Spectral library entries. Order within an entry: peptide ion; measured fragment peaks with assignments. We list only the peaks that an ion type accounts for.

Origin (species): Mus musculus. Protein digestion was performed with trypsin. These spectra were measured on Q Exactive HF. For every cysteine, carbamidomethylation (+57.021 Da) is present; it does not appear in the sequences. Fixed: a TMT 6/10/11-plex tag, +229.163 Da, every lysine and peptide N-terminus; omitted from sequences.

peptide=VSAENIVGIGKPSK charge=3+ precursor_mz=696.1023
230.170 999 intact tag
301.244 155 a1
329.239 165 b1
376.276 184 y1
402.162 44 int(SAEN)
415.287 58 int(GK)
416.270 105 b2
459.313 61 y4++
463.308 45 y2
487.308 82 b3
487.824 52 y5++
560.361 522 y3
572.877 65 y7++
585.394 68 int(GIGK)
588.356 43 a4
616.351 175 b4
622.412 41 y8++
702.400 40 a5
730.394 412 b5
763.970 56 b11++
815.484 67 a6
843.479 180 b6
942.547 99 b7
974.642 109 y5
999.569 99 b8
1112.652 40 b9
1144.749 106 y7
1243.818 45 y8
Match confidence: 99%

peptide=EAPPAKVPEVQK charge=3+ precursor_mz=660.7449
227.103 64 int(PE)
230.170 999 intact tag
331.218 192 a1
359.213 487 b1
376.276 290 y1
402.256 164 a2
430.250 373 b2
504.335 155 y2
526.830 319 b6++
576.363 98 b7++
603.404 157 y3
623.409 139 int(PPAK)
625.424 46 int(PAKV)
689.412 62 b9++
695.392 53 b5
722.477 90 int(PPAKV)
727.461 70 y9++
732.447 52 y4
775.989 148 y10++
829.500 560 y5
928.569 88 y6
Match confidence: 99%

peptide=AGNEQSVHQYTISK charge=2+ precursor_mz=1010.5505
110.072 270 H immonium
230.170 999 intact tag
266.125 155 int(HQ)
273.213 177 a1
301.207 157 b1
358.229 96 b2
376.276 274 y1
463.308 455 y2
472.272 163 b3
573.320 198 a4
576.392 189 y3
601.315 312 b4
677.440 215 y4
701.379 124 a5
729.374 362 b5
788.411 170 a6
798.395 146 b6-H2O
816.406 559 b6
840.504 251 y5
887.479 218 a7
897.467 97 b7-H2O
915.475 357 b7
951.538 83 y6-NH3
968.562 166 y6
1024.540 106 a8
1052.534 218 b8
1105.622 175 y7
1180.593 131 b9
Match confidence: 99%